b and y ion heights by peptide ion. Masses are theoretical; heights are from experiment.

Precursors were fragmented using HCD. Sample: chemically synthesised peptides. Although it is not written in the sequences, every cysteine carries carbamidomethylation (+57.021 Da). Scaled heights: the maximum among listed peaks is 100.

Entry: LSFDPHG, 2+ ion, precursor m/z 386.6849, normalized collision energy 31
m_z=201.123 i=16 annotation=b2+
m_z=213.098 i=41 annotation=y2+
m_z=310.151 i=100 annotation=y3+
m_z=425.178 i=7 annotation=y4+
m_z=572.246 i=6 annotation=y5+
m_z=659.278 i=16 annotation=y6+

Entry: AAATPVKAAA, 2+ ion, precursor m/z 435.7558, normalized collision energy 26
m_z=143.081 i=36 annotation=b2+
m_z=161.092 i=4 annotation=y2+
m_z=214.119 i=27 annotation=b3+
m_z=232.129 i=1 annotation=y3+
m_z=278.676 i=37 annotation=y6++
m_z=315.166 i=24 annotation=b4+
m_z=320.195 i=6 annotation=b7++
m_z=329.200 i=10 annotation=y7++
m_z=355.713 i=22 annotation=b8++
m_z=360.224 i=13 annotation=y4+
m_z=364.719 i=1 annotation=y8++
m_z=391.232 i=12 annotation=b9++
m_z=412.219 i=1 annotation=b5+
m_z=459.293 i=5 annotation=y5+
m_z=511.287 i=1 annotation=b6+
m_z=556.345 i=100 annotation=y6+
m_z=639.382 i=9 annotation=b7+
m_z=657.393 i=22 annotation=y7+
m_z=710.420 i=15 annotation=b8+
m_z=728.430 i=19 annotation=y8+
m_z=781.457 i=6 annotation=b9+
m_z=799.467 i=3 annotation=y9+

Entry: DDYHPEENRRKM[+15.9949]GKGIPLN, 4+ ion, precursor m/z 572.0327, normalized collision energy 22
m_z=133.061 i=49 annotation=y1+
m_z=231.061 i=12 annotation=b2+
m_z=343.198 i=15 annotation=y3+
m_z=467.270 i=35 annotation=y12+++
m_z=510.284 i=14 annotation=y13+++
m_z=531.183 i=26 annotation=b4+
m_z=585.649 i=93 annotation=y15+++
m_z=631.336 i=56 annotation=y16+++
m_z=648.311 i=45 annotation=b16+++
m_z=680.662 i=6 annotation=b17+++
m_z=685.690 i=27 annotation=y17+++
m_z=718.357 i=100 annotation=b18+++
m_z=886.321 i=13 annotation=b7+

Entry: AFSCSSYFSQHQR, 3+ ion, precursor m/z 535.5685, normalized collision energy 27
m_z=175.119 i=3 annotation=y1+
m_z=219.113 i=15 annotation=b2+
m_z=303.178 i=4 annotation=y2+
m_z=306.145 i=2 annotation=b3+
m_z=328.167 i=2 annotation=y5++
m_z=401.701 i=3 annotation=y6++
m_z=440.236 i=5 annotation=y3+
m_z=483.233 i=3 annotation=y7++
m_z=526.749 i=8 annotation=y8++
m_z=568.295 i=3 annotation=y4+
m_z=570.265 i=22 annotation=y9++
m_z=650.280 i=21 annotation=y10++
m_z=655.327 i=10 annotation=y5+
m_z=693.796 i=100 annotation=y11++
m_z=767.331 i=4 annotation=y12++
m_z=802.395 i=11 annotation=y6+
m_z=965.459 i=5 annotation=y7+
m_z=1052.491 i=5 annotation=y8+
m_z=1139.523 i=7 annotation=y9+

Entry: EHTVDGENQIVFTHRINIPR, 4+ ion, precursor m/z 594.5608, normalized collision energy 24
m_z=175.119 i=2 annotation=y1+
m_z=267.109 i=11 annotation=b2+
m_z=272.172 i=3 annotation=y2+
m_z=336.202 i=1 annotation=y8+++
m_z=368.156 i=3 annotation=b3+
m_z=384.662 i=1 annotation=b7++
m_z=384.746 i=1 annotation=y6++
m_z=385.224 i=2 annotation=y9+++
m_z=418.247 i=6 annotation=y10+++
m_z=441.683 i=7 annotation=b8++
m_z=453.275 i=3 annotation=y7++
m_z=455.942 i=5 annotation=y11+++
m_z=467.225 i=3 annotation=b4+
m_z=498.628 i=1 annotation=y12+++
m_z=499.299 i=1 annotation=y4+
m_z=503.799 i=8 annotation=y8++
m_z=505.712 i=15 annotation=b9++
m_z=536.642 i=5 annotation=y13+++
m_z=562.254 i=5 annotation=b10++
m_z=577.333 i=43 annotation=y9++
m_z=579.657 i=2 annotation=y14+++
m_z=582.252 i=1 annotation=b5+
m_z=598.664 i=2 annotation=y15+++
m_z=611.789 i=1 annotation=b11++
m_z=626.867 i=100 annotation=y10++
m_z=637.006 i=7 annotation=y16+++
m_z=639.273 i=3 annotation=b6+
m_z=670.029 i=4 annotation=y17+++
m_z=683.409 i=37 annotation=y11++
m_z=703.711 i=6 annotation=y18+++
m_z=747.439 i=6 annotation=y12++
m_z=804.460 i=2 annotation=y13++
m_z=882.359 i=2 annotation=b8+
m_z=897.492 i=5 annotation=y15++
m_z=955.006 i=4 annotation=y16++
m_z=1010.417 i=7 annotation=b9+
m_z=1123.501 i=1 annotation=b10+